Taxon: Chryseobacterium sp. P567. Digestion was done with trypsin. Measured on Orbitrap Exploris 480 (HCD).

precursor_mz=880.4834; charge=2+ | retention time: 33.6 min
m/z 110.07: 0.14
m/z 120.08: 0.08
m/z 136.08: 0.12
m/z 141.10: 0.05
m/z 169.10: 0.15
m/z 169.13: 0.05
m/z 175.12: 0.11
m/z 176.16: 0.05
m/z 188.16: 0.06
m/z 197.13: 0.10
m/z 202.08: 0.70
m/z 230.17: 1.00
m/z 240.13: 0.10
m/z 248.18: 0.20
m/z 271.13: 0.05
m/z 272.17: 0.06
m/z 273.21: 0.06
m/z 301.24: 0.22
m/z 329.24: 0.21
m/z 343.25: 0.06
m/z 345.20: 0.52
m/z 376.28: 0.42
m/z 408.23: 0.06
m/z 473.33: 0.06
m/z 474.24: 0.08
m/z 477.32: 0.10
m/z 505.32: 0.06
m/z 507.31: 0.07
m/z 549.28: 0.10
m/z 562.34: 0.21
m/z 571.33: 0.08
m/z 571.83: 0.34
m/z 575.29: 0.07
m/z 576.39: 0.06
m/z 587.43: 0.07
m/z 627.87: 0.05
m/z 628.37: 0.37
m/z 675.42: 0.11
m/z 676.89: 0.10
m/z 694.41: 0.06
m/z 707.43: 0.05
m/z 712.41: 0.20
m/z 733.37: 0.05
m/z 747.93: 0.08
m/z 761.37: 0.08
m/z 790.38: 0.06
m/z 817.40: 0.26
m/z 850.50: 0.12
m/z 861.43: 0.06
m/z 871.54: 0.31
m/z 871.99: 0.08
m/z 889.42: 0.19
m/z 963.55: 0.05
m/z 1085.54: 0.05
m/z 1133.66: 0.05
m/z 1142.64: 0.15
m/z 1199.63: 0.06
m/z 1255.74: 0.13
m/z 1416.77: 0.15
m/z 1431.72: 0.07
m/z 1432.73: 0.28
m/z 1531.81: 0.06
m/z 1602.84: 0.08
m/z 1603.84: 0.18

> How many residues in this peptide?
Residue count: 11.

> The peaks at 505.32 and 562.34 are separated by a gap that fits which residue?
Gap of 57.02 observed, consistent with residue mass 57.02 for glycine (G).

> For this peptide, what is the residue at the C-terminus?
K, that is, lysine.

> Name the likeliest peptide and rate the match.
- [+229.1629]-N[+0.9840]ETWQPVLGEK[+229.1629] [99%]

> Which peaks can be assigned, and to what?
ion	m/z
y1	376.28
y2	505.32
y3	562.34
y4	675.42
y6	871.54
b1	345.20
b2	474.24
b3	575.29
b4	761.37
b5	889.42
b7	1085.54
a4	733.37
a5	861.43
cleaved tag	230.17

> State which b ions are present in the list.
b1, b2, b3, b4, b5 and b7.